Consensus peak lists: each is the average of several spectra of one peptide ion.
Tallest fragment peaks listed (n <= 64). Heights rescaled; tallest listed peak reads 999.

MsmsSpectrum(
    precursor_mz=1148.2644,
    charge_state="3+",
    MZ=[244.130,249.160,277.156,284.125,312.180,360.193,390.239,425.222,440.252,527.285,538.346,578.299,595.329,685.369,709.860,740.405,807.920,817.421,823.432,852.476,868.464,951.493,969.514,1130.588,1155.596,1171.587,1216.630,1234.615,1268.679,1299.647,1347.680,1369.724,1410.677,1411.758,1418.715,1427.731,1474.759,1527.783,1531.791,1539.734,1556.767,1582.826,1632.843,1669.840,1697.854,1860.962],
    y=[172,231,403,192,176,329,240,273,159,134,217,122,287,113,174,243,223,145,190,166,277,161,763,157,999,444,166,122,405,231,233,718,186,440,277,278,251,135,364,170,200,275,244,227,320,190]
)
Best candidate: IYLVDQNDRVMALTIDGGVTLWTQSDLLHR, 99%
Modifications: none
Chemical formula: C152H244N42O47S
Explained intensity: 61%
Bond coverage: 17 of 29
Protein: Outer membrane protein assembly factor BamB (bamB, P77774)
Protein positions: 296-325
Organism: Escherichia coli
Residues the ladder does not order: I1-Y2, V4-V10, G17-V19, S25-D26, H29-R30
Peak assignments: 1155.596 = y9; 969.514 = y8; 1369.724 = y11; 1268.679 = y10; 277.156 = b2; 1531.791 = b13; 1697.854 = y15; 1418.715 = b12; 868.464 = y7; 1582.826 = y14; 1632.843 = b14; 740.405 = y6; 390.239 = b3; 1347.680 = b11; 249.160 = a2; 807.920 = b14-H2O(2+); 538.346 = y4; 1860.962 = b16; 312.180 = y2; 709.860 = b12(2+); 1216.630 = b10; 951.493 = y8-H2O; 578.299 = y9(2+); 685.369 = y11(2+)

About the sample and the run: Sample: Escherichia coli. Fragmentation used: HCD.